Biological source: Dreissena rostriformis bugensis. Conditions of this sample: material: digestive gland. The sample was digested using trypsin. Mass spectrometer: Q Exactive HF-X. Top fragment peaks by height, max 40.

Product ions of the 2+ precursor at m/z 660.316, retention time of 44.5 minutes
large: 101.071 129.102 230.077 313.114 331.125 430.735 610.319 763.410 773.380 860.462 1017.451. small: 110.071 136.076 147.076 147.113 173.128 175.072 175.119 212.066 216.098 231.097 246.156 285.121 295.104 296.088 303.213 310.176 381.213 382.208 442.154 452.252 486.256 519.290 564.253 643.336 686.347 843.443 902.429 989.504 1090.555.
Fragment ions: y(1) at 175.119 | b(2)-H2O at 212.066 | int. NT at 216.098 | b(2) at 230.077 | int. TE at 231.097 | y(2) at 303.213 | b(3)-H2O at 313.114 | b(3) at 331.125 | y(6)++ at 382.208 | y(7)++ at 430.735 | b(4)-H2O at 442.154 | y(8)-H2O++ at 486.256 | y(4) at 519.290 | b(10)-H2O++ at 564.253 | int. PPFSEK at 686.347 | y(6) at 763.410 | y(7)-NH3 at 843.443 | y(7) at 860.462 | y(8) at 989.504 | y(9) at 1090.555
Peptide call: DNTEPPFSEKR
ID confidence: 0.99
Competing matches: none
Mods: none
Formula: C56H86N16O21
Calculated monoisotopic mass: 1318.6153 Da
Explained intensity: 66%
Bond coverage: 7 of 10
Observed mass: 1318.617 Da
Peptide ends: one end was not made by the enzyme